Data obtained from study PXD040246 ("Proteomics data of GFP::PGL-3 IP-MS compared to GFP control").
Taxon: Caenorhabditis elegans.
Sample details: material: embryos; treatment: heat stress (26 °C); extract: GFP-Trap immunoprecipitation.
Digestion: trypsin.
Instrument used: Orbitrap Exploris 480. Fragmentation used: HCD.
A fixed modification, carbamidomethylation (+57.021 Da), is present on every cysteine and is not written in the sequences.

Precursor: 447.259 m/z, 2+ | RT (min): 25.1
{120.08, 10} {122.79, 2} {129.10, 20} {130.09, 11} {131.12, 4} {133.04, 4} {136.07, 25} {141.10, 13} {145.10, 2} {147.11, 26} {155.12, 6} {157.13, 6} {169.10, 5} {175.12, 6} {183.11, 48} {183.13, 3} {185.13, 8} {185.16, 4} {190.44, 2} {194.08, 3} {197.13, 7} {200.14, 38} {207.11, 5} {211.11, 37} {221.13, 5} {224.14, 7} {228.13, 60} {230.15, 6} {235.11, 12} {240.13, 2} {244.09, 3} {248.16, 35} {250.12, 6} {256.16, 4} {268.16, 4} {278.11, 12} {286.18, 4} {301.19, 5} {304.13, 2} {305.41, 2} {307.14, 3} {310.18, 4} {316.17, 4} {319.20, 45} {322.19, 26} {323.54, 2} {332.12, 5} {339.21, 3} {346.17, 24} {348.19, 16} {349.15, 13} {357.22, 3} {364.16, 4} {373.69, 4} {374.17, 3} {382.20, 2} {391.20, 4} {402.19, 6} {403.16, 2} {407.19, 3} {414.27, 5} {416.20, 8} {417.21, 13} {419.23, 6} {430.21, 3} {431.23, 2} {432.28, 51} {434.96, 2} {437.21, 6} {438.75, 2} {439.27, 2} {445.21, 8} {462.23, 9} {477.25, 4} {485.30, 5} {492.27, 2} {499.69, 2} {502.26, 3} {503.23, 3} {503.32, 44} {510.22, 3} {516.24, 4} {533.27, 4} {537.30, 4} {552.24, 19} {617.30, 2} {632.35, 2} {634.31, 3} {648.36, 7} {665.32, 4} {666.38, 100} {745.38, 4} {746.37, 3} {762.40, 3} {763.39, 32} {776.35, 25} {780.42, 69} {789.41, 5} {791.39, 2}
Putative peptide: LNYALATK, probability 99%
Calculated monoisotopic mass: 892.5018 Da | Cleavages seen: 7 of 7 | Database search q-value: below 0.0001 | Protein's organism: Caenorhabditis elegans | Measured neutral mass: 892.503 Da
Peak labels:
- y6, 666.38
- y7, 780.42
- b2, 228.13
- y4, 432.28
- y3, 319.20
- y5, 503.32
- a2, 200.14
- b2-17, 211.11
- y2, 248.16
- y7-17, 763.39
- y1, 147.11
- immonium Y, 136.07
- y1-18, 129.10
- int. YAL, 348.19
- int. NYA, 349.15
- int. YA, 235.11
- int. NY, 278.11
- y1-17, 130.09
- b4, 462.23
- b4-17, 445.21
- int. AL, 185.13
- int. AL-28, 157.13
- int. YALA, 419.23
- int. NY-28, 250.12
- y2-18, 230.15
- y5-18, 485.30
- y4-18, 414.27
- y3-18, 301.19
- int. YA-28, 207.11
- int. ALA, 256.16
- b3, 391.20
- int. LAT, 286.18
- int. LAT-18, 268.16
- y7-18, 762.40
- p-17(2+), 438.75
- y7-17(2+), 382.20